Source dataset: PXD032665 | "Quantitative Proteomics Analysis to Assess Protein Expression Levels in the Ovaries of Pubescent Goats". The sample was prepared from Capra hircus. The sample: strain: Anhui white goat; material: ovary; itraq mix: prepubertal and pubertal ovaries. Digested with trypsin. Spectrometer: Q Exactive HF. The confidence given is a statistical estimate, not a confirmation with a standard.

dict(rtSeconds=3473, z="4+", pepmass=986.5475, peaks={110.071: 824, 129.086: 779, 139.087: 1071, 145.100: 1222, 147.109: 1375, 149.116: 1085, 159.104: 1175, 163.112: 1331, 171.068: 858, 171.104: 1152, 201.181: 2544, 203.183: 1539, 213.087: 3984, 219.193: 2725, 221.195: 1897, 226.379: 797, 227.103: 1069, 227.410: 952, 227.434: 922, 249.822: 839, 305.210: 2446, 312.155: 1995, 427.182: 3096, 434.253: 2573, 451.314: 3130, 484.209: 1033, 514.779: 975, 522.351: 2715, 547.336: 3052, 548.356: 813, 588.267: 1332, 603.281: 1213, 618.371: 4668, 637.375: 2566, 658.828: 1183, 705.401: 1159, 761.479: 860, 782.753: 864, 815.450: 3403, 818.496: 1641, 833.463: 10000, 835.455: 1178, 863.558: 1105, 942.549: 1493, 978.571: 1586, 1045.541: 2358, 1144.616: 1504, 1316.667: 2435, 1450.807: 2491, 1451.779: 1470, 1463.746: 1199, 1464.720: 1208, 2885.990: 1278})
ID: [iTRAQ8plex]-ELASQPDVDGFLVGGASLK[iTRAQ8plex]PEFVDIIN[Deamidated]AK[iTRAQ8plex]
Match probability: 0.99
Modifications: an iTRAQ 8-plex tag on the N-terminus, an iTRAQ 8-plex tag on K19, deamidation on N27 and an iTRAQ 8-plex tag on K29
Calculated mass: 3942.1758 Da
Error: -3.8 ppm
Intensity explained: 61%
Bonds covered: 15 of 28
Peak assignments: internal-PD (213.087), internal-PE (227.103), tag ion (305.210), internal-PDV (312.155), internal-PDVD (427.182), b1 (434.253), y1 (451.314), y2 (522.351), b2 (547.336), internal-PEFVD (588.267), b3 (618.371), y3 (637.375), b4 (705.401), b5-H2O (815.450), b5 (833.463), y5 (863.558), y6 (978.571), b7 (1045.541), b8 (1144.616), b10 (1316.667), y10 (1450.807), b11 (1463.746)